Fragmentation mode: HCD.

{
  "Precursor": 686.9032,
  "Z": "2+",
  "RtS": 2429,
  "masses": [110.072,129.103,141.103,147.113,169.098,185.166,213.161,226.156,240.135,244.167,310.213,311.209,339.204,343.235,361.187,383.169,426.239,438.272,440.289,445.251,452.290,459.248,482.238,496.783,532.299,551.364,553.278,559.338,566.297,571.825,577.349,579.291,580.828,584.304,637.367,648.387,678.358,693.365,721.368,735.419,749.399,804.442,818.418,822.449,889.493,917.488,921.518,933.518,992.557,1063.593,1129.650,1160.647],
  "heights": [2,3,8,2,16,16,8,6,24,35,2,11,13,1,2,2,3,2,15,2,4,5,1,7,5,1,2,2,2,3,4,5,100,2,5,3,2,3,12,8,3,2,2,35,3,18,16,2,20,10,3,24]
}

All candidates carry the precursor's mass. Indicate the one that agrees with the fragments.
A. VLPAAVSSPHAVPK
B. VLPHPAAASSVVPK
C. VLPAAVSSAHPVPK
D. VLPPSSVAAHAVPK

Result: C, VLPAAVSSAHPVPK. Matching b and y ions: 19 for A, 11 for B, 21 for C and 11 for D.

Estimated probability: 0.99
Fragment ions:
| m/z | ion |
|---|---|
| 110.072 | Imm-H |
| 129.103 | y_1-H2O |
| 141.103 | internal PA-CO |
| 147.113 | y_1 |
| 169.098 | internal PA |
| 185.166 | a_2 |
| 213.161 | b_2 |
| 226.156 | y_2-H2O |
| 240.135 | internal PAA |
| 244.167 | y_2 |
| 310.213 | b_3 |
| 339.204 | internal PAAV |
| 343.235 | y_3 |
| 383.169 | internal SSAH |
| 426.239 | internal PAAVS |
| 440.289 | y_4 |
| 452.290 | b_5 |
| 496.783 | y_10++ |
| 532.299 | y_11++ |
| 571.825 | y_12-H2O++ |
| 577.349 | y_5 |
| 580.828 | y_12++ |
| 637.367 | y_13++ |
| 648.387 | y_6 |
| 735.419 | y_7 |
| 804.442 | y_8-H2O |
| 822.449 | y_8 |
| 921.518 | y_9 |
| 933.518 | b_10 |
| 992.557 | y_10 |
| 1063.593 | y_11 |
| 1129.650 | b_12 |
| 1160.647 | y_12 |